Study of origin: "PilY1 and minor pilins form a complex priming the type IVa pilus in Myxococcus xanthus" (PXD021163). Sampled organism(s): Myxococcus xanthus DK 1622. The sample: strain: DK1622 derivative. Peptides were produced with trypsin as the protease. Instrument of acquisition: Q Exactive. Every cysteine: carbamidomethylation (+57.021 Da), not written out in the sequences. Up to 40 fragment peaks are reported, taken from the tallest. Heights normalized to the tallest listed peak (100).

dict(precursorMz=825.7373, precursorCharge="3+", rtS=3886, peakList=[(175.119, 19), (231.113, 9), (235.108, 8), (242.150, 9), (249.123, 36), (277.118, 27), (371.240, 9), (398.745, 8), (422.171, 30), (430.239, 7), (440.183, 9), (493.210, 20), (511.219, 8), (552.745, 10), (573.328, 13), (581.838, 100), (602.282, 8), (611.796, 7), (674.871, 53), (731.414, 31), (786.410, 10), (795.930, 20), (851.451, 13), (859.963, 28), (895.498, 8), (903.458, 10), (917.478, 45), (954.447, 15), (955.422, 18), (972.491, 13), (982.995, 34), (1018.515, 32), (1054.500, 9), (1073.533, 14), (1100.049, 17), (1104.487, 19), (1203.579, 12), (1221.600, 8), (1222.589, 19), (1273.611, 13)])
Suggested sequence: EFYAMDQEIGEPPTAPLRPGTR
Reliability: 99%
Modifications: none
Theoretical neutral mass: 2474.1900 Da
Mass error: +0.0 ppm
Intensity explained: 72%
Cleavages seen: 12 of 21
Protein match: Twin-arginine translocation protein TatB (MXAN_5905, Q1CZY1)
Location: 53-74
Precursor neutral mass: 2474.190 Da
Fragment matches: 175.119 is y1, 430.239 is y4, 398.745 is y7^2, 581.838 is y11^2, 674.871 is y13^2, 731.414 is y14^2, 795.930 is y15^2, 859.963 is y16^2, 917.478 is y17^2, 982.995 is y18^2, 1018.515 is y19^2, 1100.049 is y20^2, 277.118 is b2, 440.183 is b3, 511.219 is b4, 573.328 is y11-NH3^2, 851.451 is y16-NH3^2, 422.171 is b3-H2O, 493.210 is b4-H2O, 249.123 is a2, 235.108 is int YA